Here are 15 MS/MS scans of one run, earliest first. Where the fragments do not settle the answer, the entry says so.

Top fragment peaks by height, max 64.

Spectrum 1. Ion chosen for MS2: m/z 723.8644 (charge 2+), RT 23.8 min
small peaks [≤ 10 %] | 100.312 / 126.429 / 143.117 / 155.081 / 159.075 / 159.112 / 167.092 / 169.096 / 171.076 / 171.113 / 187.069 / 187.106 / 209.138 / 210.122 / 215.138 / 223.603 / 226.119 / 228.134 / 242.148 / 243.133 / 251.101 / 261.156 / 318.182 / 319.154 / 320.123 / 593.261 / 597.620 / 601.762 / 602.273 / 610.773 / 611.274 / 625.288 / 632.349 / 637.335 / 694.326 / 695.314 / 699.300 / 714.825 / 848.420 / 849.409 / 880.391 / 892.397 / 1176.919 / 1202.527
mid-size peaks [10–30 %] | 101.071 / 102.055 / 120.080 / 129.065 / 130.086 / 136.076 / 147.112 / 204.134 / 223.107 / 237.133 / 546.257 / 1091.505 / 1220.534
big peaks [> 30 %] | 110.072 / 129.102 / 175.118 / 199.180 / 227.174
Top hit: LLEGGETDK(+57.02)WNK 60%; alternatively LLEGGETD(+57.02)KWNK 10%; alternatively none of these 30%
The doubt is over which residue is modified.
Assigned peaks for the first candidate:
147.112: y1
261.156: y2
632.349: y4
848.420: y6
1091.505: y9
546.257: y9^2
1220.534: y10
610.773: y10^2
227.174: b2
129.102: y1-H2O
130.086: y1-NH3
1202.527: y10-H2O
199.180: a2
102.055: immonium E
611.274: y10^2 13C

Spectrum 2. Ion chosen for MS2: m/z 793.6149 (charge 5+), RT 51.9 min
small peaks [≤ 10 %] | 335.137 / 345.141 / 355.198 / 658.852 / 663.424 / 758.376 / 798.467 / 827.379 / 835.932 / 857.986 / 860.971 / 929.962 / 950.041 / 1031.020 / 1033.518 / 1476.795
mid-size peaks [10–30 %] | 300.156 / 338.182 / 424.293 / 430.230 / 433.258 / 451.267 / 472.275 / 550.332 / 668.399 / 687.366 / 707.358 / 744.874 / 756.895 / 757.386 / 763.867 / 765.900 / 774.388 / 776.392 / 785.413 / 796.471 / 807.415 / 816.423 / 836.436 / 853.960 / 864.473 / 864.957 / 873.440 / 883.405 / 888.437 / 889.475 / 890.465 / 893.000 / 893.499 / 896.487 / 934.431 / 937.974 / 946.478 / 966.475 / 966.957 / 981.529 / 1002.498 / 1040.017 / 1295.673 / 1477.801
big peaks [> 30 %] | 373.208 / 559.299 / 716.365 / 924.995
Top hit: VHTIVISTQHAEDVTNEQIAADLM(+15.99)EH(+57.02)VIKPVVPEK 30%; alternatively VHTIVISTQHAEDVTNEQIAAD(+57.02)LM(+15.99)EHVIKPVVPEK 15%; alternatively VHTIVISTQHAEDVTNEQIAADLM(+15.99)E(+57.02)HVIKPVVPEK 15%; alternatively none of these 40%
The doubt is over which residue is modified.
Assigned peaks for the first candidate:
373.208: y3
472.275: y4
668.399: y6
853.960: y14^2
889.475: y15^2
924.995: y16^2
981.529: y17^2
338.182: b3
451.267: b4
550.332: b5
663.424: b6
658.852: b12^2
716.365: b13^2
765.900: b14^2
816.423: b15^2
873.440: b16^2
937.974: b17^2
355.198: y3-H2O
893.000: y16-CH4SO^2
433.258: b4-H2O
707.358: b13-H2O^2
756.895: b14-H2O^2
757.386: b14-NH3^2
807.415: b15-H2O^2
300.156: internal-ADL
345.141: internal-TNE
424.293: internal-KPVV
430.230: internal-ISTQ
893.499: y16-CH4SO^2 13C

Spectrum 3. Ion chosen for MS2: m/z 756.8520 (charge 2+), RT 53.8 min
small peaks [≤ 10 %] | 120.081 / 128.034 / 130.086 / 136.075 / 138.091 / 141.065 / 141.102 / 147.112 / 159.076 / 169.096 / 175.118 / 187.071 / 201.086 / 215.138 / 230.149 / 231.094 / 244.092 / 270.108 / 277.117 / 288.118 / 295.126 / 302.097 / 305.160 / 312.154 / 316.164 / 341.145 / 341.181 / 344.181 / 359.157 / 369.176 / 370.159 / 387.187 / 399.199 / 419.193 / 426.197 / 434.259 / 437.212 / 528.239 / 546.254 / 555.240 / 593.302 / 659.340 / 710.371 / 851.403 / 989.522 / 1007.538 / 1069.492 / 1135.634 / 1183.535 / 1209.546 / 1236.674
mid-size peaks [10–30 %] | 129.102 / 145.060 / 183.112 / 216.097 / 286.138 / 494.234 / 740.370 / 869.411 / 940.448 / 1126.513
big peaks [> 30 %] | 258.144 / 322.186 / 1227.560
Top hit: D(+57.02)LTGEAEFVGDFR 35%; alternatively (+57.02)-DLTGEAEFVGDFR 35%; alternatively none of these 30%
The doubt is over which residue is modified.
Assigned peaks for the first candidate:
175.118: y1
322.186: y2
437.212: y3
494.234: y4
593.302: y5
740.370: y6
869.411: y7
940.448: y8
1069.492: y9
1126.513: y10
1227.560: y11
286.138: b2
387.187: b3
305.160: y2-NH3
851.403: y7-H2O
1209.546: y11-H2O
369.176: b3-H2O
426.197: b4-H2O
555.240: b5-H2O
145.060: a1
258.144: a2
141.065: internal-TG-H2O
159.076: internal-TG
187.071: internal-GE
201.086: internal-EA
215.138: internal-LT
270.108: internal-TGE-H2O
277.117: internal-EF
288.118: internal-TGE
359.157: internal-TGEA
419.193: internal-FVGD
120.081: immonium F

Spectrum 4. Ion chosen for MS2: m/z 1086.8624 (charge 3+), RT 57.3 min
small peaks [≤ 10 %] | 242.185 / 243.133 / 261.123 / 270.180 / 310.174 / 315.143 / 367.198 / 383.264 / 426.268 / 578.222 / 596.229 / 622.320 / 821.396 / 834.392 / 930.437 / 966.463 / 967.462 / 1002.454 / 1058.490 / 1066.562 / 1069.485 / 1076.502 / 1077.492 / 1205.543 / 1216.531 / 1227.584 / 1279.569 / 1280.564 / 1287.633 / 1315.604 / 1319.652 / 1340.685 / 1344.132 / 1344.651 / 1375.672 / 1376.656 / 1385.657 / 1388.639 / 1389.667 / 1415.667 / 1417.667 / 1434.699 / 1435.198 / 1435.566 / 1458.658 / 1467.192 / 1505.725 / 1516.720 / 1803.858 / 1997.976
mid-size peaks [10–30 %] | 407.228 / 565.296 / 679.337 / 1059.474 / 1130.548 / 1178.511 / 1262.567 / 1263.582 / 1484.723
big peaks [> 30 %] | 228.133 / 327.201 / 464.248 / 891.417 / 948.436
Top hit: VQVVM(+15.99)NTEGRPLDADIELWQGPDNTPYK(+57.02) 25%; alternatively none of these 75%
Assigned peaks:
367.198: y2
464.248: y3
565.296: y4
679.337: y5
891.417: y7
948.436: y8
1076.502: y9
1262.567: y10
1375.672: y11
1803.858: y15
228.133: b2
327.201: b3
426.268: b4
1130.548: b10
1340.685: b12
821.396: b15^2
930.437: y8-H2O
1058.490: y9-H2O
1059.474: y9-NH3
1227.584: y21-NH3^2
310.174: b3-NH3
1066.562: b10-CH4SO
1389.667: b25-NH3^2
243.133: internal-IE
261.123: internal-PY
315.143: internal-WQ

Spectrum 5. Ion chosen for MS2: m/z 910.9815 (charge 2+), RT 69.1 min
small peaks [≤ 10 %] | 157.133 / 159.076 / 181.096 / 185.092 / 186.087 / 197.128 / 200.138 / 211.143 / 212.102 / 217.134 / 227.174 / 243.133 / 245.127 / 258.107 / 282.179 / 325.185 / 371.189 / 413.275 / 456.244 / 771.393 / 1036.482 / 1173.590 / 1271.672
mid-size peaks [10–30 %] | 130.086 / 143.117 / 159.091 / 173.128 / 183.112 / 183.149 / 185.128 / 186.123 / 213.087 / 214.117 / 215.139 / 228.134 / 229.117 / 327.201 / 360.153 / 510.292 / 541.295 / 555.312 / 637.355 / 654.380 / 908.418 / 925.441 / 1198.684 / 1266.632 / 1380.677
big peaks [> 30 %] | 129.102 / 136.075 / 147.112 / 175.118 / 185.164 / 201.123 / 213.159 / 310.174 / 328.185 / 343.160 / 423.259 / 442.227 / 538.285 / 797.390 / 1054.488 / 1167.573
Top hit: LVDLNVIEQC(+57.02)VN(+0.98)LYK 98%
Matched intensity: 76% | Protein's organism: Phaeodactylum tricornutum
Assigned peaks:
147.112: y1
310.174: y2
423.259: y3
538.285: y4
637.355: y5
797.390: y6
925.441: y7
1054.488: y8
1167.573: y9
1266.632: y10
1380.677: y11
213.159: b2
328.185: b3
555.312: b5
654.380: b6
129.102: y1-H2O
130.086: y1-NH3
908.418: y7-NH3
1036.482: y8-H2O
185.164: a2
186.123: internal-NV-CO
200.138: internal-LN-CO
201.123: internal-DL-CO
214.117: internal-NV
215.139: internal-IE-CO
228.134: internal-LN
229.117: internal-DL
243.133: internal-IE
258.107: internal-EQ
327.201: internal-LNV
343.160: internal-DLN
371.189: internal-IEQ
442.227: internal-VDLN
456.244: internal-NVIE
136.075: immonium Y

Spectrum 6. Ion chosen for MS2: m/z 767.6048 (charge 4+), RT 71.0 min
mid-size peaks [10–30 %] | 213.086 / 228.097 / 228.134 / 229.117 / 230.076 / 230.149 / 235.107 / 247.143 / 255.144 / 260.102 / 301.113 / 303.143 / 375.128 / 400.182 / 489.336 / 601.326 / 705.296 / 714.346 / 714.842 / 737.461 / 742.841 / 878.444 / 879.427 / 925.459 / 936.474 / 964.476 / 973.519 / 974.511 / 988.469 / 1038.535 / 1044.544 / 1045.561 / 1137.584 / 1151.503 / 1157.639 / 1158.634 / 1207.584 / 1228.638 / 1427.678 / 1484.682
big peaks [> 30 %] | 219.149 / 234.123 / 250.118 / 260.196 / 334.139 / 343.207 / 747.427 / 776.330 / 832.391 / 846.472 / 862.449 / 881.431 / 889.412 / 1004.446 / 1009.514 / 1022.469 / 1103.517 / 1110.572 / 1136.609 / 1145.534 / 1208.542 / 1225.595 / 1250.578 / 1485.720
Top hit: GEFVGDFRNDAIDFGW(+15.99)DTFDEETKLK 40%; alternatively none of these 60%
Assigned peaks:
260.196: y2
489.336: y4
747.427: y6
862.449: y7
1009.514: y8
1110.572: y9
1225.595: y10
1427.678: y11
714.346: y11^2
1484.682: y12
742.841: y12^2
334.139: b3
1022.469: b9
1208.542: b11
1207.584: y10-H2O
1004.446: b9-H2O
301.113: internal-NDA
375.128: internal-GW(+15.99)D
714.842: y11^2 13C

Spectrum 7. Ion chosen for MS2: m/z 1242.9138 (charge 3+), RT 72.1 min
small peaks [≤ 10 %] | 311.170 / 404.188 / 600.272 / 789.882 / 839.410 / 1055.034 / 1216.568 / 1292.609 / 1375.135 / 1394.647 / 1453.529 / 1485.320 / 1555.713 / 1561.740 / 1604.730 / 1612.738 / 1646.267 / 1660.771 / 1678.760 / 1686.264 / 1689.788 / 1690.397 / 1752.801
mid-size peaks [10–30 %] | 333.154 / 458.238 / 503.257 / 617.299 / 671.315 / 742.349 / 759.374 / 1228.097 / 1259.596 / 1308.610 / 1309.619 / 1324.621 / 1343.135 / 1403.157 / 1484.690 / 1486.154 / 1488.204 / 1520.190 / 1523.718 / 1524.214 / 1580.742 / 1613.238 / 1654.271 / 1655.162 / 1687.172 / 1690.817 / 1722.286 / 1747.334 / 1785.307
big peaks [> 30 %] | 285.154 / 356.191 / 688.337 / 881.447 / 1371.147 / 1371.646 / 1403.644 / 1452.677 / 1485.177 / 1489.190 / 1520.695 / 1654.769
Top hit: (+57.02)-INAFNAAYGTESC(+57.02)VM(+15.99)SFIVNRPSNEPGFYLER 40%; alternatively none of these 60%
Assigned peaks:
881.447: y7
1308.610: y11
789.882: y13^2
839.410: y14^2
1259.596: y21^2
1403.157: y24^2
1484.690: y25^2
1520.190: y26^2
1555.713: y27^2
1612.738: y28^2
1686.264: y29^2
285.154: b2
356.191: b3
503.257: b4
617.299: b5
688.337: b6
759.374: b7
1561.740: y13-NH3
1371.147: y24-CH4SO^2
1452.677: y25-CH4SO^2
1523.718: y27-CH4SO^2
1580.742: y28-CH4SO^2
1654.271: y29-CH4SO^2
600.272: b5-NH3
671.315: b6-NH3
742.349: b7-NH3
333.154: internal-NAF
404.188: internal-AFNA
1309.619: y11 13C
1371.646: y24-CH4SO^2 13C
1520.695: y26^2 13C
1524.214: y27-CH4SO^2 13C
1613.238: y28^2 13C
1654.769: y29-CH4SO^2 13C

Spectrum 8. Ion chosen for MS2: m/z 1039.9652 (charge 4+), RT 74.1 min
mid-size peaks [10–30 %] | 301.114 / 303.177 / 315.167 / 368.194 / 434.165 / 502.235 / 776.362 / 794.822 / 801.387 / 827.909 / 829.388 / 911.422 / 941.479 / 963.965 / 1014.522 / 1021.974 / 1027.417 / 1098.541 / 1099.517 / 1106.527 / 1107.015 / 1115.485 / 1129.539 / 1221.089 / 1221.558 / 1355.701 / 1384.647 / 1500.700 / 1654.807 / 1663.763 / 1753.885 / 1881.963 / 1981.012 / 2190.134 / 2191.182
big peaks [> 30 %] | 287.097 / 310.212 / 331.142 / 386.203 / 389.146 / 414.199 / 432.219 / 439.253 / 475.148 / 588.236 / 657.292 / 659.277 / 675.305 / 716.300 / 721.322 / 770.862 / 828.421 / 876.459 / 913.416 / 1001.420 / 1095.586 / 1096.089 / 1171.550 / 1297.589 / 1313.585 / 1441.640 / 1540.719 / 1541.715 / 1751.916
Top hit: AGGDLPM(+15.99)DDIGDATNEEVEGLDC(+57.02)LIVGAPTW(+15.99)HTGADEQR 35%; alternatively none of these 65%
Assigned peaks:
303.177: y2
432.219: y3
675.305: y6
776.362: y7
913.416: y8
1115.485: y9
1313.585: y11
657.292: y11^2
1441.640: y13
721.322: y13^2
1540.719: y14
770.862: y14^2
963.965: y17^2
1106.527: y20^2
301.114: b4
414.199: b5
1001.420: b10
386.203: a5
389.146: internal-LDC(+57.02)
475.148: internal-PM(+15.99)DD
502.235: internal-LDC(+57.02)L
588.236: internal-PM(+15.99)DDI
1541.715: y14 13C

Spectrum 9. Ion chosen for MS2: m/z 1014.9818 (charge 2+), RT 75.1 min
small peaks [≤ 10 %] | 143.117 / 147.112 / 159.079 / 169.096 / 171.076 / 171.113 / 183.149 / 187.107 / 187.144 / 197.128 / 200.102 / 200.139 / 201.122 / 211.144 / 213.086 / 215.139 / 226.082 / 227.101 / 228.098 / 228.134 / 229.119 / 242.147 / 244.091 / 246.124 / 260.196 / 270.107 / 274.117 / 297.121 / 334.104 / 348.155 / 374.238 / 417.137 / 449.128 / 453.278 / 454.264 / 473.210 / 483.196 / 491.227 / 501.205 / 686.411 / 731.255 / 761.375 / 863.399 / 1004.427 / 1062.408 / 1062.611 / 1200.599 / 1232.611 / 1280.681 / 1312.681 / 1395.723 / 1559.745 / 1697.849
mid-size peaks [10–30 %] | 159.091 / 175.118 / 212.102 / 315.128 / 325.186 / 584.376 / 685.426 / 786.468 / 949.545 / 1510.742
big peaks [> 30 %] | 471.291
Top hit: SGTSWDDW(+31.99)LYTTLPNLK 90%
Matched intensity: 76% | Protein's organism: Phaeodactylum tricornutum
Assigned peaks:
147.112: y1
260.196: y2
374.238: y3
471.291: y4
584.376: y5
685.426: y6
786.468: y7
949.545: y8
1062.611: y9
1280.681: y10
1395.723: y11
1510.742: y12
453.278: y4-H2O
454.264: y4-NH3
228.098: b3-H2O
315.128: b4-H2O
501.205: b5-H2O
731.255: b7-H2O
1062.408: b9-H2O
183.149: internal-LP-CO
187.144: internal-TL-CO
197.128: internal-TL-H2O
200.139: internal-NL-CO
211.144: internal-LP
212.102: internal-PN
215.139: internal-TL
228.134: internal-NL
246.124: internal-SW-CO
274.117: internal-SW
325.186: internal-LPN
334.104: internal-DW(+31.99)
417.137: internal-WDD
449.128: internal-DDW(+31.99)
159.091: immonium W

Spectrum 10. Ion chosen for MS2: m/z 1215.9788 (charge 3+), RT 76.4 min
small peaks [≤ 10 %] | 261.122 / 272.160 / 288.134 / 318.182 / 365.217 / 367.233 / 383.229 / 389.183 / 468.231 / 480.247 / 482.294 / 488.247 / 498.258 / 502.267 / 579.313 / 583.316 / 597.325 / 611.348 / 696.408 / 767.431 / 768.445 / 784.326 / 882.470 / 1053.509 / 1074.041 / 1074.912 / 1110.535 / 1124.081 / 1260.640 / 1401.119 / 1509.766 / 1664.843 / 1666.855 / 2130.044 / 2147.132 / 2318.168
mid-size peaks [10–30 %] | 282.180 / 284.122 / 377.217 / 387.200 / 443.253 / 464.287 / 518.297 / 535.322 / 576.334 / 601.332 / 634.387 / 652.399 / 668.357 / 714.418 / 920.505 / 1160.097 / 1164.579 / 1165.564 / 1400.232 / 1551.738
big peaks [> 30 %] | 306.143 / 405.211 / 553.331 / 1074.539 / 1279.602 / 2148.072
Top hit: SFAVLTLDPALTVAVPEGTVISGKN(+0.98)EDGSTVSGTALK 90%
Matched intensity: 72% | Protein's organism: Phaeodactylum tricornutum
Assigned peaks:
576.334: y6
920.505: y10
1164.579: y12
1279.602: y13
1551.738: y16
1664.843: y17
882.470: y18^2
2148.072: y22
1074.539: y22^2
1124.081: y23^2
2318.168: y24
1400.232: y29^2
306.143: b3
405.211: b4
518.297: b5
2130.044: y22-H2O
288.134: b3-H2O
387.200: b4-H2O
601.332: b6-H2O
714.418: b7-H2O
377.217: a4
272.160: internal-TVA
282.180: internal-PAL
284.122: internal-DPA
318.182: internal-FAV
367.233: internal-VAVP
383.229: internal-PALT
443.253: internal-LTLD
482.294: internal-PALTV
553.331: internal-PALTVA
597.325: internal-PEGTVI

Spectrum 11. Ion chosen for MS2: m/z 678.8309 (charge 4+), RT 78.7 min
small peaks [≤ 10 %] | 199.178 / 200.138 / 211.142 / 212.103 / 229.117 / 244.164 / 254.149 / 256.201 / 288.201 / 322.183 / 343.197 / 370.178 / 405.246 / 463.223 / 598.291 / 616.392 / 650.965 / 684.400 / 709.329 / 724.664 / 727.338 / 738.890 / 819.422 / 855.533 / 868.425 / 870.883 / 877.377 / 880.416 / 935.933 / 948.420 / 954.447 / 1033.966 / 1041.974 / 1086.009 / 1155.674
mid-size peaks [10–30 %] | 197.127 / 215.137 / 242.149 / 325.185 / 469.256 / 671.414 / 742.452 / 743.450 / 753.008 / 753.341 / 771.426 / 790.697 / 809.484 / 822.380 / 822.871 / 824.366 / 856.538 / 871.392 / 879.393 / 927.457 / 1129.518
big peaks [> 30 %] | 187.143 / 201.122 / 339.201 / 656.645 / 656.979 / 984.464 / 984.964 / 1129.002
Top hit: AAVTLSSDPINPIVFGPGPNEEFFR plus a calcium ion in place of two protons (+37.947 Da), site not determined 40%; alternatively none of these 60%
Assigned peaks:
322.183: y2
469.256: y3
598.291: y4
822.380: y14^2
879.393: y15^2
935.933: y16^2
984.464: y17^2
1041.974: y18^2
1129.002: y20^2
242.149: b3
343.197: b4
870.883: y15-NH3^2
325.185: b4-H2O
871.392: y15-NH3^2 13C
984.964: y17^2 13C

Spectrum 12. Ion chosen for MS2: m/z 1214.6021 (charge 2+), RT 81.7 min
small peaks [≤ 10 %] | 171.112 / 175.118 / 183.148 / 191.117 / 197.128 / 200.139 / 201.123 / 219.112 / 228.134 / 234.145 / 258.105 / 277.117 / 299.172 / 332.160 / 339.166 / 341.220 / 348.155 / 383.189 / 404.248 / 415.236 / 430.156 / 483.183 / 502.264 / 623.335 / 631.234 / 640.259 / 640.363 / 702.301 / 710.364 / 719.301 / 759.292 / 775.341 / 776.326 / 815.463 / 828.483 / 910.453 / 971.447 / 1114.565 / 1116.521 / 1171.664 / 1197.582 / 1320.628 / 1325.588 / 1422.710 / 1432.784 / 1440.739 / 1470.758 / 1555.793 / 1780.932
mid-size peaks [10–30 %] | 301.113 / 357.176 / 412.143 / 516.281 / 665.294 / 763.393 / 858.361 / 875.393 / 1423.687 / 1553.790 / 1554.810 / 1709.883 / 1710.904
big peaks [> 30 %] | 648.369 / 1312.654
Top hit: AFENE(+57.02)AGVIQPTGFFDPFGLSK 40%; alternatively none of these 60%
Assigned peaks:
234.145: y2
404.248: y4
648.369: y6
763.393: y7
910.453: y8
1114.565: y10
1312.654: y12
1440.739: y13
1553.790: y14
1709.883: y16
1780.932: y17
219.112: b2
348.155: b3
719.301: b6
776.326: b7
875.393: b8
1116.521: b10
1197.582: y11-H2O
1422.710: y13-H2O
1423.687: y13-NH3
631.234: b5-NH3
759.292: b7-NH3
858.361: b8-NH3
971.447: b9-NH3
191.117: a2
171.112: internal-GL
201.123: internal-LS
228.134: internal-AGV
277.117: internal-FE
301.113: internal-NE(+57.02)
341.220: internal-VIQ
412.143: internal-ENE(+57.02)-H2O
415.236: internal-PFGL
430.156: internal-ENE(+57.02)
502.264: internal-PFGLS
665.294: internal-PTGFFD

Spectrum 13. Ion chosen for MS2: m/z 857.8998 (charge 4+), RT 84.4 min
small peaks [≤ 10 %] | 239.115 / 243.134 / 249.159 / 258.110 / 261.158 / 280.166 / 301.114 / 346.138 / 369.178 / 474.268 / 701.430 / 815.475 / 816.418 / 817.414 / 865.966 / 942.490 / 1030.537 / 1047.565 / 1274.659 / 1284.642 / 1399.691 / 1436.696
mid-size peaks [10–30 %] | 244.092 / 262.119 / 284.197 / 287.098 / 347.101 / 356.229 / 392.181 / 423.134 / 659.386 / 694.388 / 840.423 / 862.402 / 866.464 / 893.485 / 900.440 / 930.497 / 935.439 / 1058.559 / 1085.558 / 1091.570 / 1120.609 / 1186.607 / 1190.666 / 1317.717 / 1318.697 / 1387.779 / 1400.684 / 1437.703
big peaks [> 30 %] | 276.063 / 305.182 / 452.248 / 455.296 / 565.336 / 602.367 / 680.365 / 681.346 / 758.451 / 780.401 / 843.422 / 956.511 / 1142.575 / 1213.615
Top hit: (+57.02)-KVAVFGVGDQQSYGDNFC(+57.02)DAAGELYDLFSAK 65%; alternatively K(+57.02)VAVFGVGDQQSYGDNFC(+57.02)DAAGELYDLFSAK 5%; alternatively none of these 30%
The doubt is over which residue is modified.
Assigned peaks for the first candidate:
305.182: y3
452.248: y4
565.336: y5
680.365: y6
843.422: y7
956.511: y8
1085.558: y9
1142.575: y10
1213.615: y11
1284.642: y12
1399.691: y13
356.229: b3
455.296: b4
602.367: b5
659.386: b6
758.451: b7
815.475: b8
930.497: b9
1058.559: b10
1186.607: b11
1436.696: b13
935.439: b17^2
243.134: internal-EL
244.092: internal-DQ
258.110: internal-DAA
261.158: internal-LF
262.119: internal-NF
276.063: internal-C(+57.02)D
287.098: internal-GDN
301.114: internal-GDQ
347.101: internal-C(+57.02)DA
392.181: internal-LYD
423.134: internal-FC(+57.02)D
1400.684: y13 13C
1437.703: b13 13C

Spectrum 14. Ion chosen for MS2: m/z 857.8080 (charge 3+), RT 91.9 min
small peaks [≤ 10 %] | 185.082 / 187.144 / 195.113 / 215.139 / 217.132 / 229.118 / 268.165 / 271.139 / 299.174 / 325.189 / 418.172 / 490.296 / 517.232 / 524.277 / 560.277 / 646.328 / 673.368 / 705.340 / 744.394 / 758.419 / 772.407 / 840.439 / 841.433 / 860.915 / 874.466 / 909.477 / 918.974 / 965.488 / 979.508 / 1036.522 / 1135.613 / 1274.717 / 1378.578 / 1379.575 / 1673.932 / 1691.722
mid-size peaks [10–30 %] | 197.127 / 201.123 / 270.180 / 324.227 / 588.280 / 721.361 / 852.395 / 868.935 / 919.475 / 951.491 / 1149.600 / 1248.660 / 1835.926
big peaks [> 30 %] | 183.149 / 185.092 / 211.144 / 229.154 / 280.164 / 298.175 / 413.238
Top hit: AAQM(+15.99)GILALMVH(+57.02)EQLGVPIIPSLP 20%; alternatively AAQM(+15.99)GILALMVHE(+57.02)QLGVPIIPSLP 10%; alternatively AAQM(+15.99)GILALM(+57.02)VHEQLGVPIIPSLP 5%; alternatively none of these 65%
The doubt is over which residue is modified.
Assigned peaks for the first candidate:
229.154: y2
413.238: y4
271.139: b3
418.172: b4
588.280: b6
772.407: b8
840.439: b15^2
868.935: b16^2
1835.926: b17
211.144: y2-H2O
298.175: y3-H2O
524.277: b6-CH4SO
646.328: b12-H2O^2
909.477: b17-H2O^2
270.180: internal-LGV
324.227: internal-PII

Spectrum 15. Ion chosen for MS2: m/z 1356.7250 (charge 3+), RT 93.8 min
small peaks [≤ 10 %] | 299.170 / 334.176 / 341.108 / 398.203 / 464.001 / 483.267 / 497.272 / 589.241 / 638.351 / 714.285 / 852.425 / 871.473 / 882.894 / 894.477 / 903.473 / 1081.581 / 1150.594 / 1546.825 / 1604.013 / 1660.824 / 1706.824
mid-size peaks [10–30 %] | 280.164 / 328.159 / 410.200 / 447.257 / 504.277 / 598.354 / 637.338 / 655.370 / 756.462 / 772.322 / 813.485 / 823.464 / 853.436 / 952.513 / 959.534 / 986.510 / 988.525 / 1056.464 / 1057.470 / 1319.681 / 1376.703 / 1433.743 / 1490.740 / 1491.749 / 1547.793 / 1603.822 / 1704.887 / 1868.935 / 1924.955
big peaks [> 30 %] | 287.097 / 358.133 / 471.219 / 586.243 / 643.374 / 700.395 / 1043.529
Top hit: unassigned

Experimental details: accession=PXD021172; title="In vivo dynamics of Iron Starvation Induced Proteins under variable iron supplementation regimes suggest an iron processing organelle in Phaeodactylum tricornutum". Sample: Phaeodactylum tricornutum. Sample details: material: cells. The protease here was trypsin. The instrument in this experiment was Q Exactive Plus.